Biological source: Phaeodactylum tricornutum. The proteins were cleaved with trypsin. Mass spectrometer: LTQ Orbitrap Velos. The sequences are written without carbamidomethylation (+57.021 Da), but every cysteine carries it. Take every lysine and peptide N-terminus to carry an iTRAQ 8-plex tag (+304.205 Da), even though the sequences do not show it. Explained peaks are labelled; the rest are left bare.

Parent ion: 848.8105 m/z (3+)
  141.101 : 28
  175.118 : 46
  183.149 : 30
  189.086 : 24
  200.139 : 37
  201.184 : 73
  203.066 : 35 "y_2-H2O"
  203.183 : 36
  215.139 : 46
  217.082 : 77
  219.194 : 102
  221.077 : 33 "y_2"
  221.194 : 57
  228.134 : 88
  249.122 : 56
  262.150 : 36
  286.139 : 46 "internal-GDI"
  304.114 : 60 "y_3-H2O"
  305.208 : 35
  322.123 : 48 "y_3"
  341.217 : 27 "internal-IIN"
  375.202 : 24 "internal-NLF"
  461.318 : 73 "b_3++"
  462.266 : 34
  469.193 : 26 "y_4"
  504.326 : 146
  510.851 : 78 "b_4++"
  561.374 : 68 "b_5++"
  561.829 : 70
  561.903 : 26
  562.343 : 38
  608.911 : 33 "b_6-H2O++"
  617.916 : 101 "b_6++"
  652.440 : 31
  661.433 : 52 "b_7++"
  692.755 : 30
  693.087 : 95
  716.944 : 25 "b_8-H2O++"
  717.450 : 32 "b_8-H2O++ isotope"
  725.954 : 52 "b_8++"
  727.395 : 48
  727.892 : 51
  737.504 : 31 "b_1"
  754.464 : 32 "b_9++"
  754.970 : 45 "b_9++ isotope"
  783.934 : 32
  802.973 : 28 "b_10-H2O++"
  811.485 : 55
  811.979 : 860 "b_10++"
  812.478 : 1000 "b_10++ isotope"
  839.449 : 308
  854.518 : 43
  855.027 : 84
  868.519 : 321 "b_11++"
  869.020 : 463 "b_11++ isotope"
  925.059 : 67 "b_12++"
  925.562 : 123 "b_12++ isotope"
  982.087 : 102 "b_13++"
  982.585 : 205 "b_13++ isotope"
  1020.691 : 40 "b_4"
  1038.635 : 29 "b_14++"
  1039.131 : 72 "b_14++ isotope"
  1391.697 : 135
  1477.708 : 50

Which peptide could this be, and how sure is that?
KAIVTLSEGDIINLFTDS
Conf.: almost certain, 99%

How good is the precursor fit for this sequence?
Since the calculated m/z is 848.8175, the error works out to -8.3 ppm.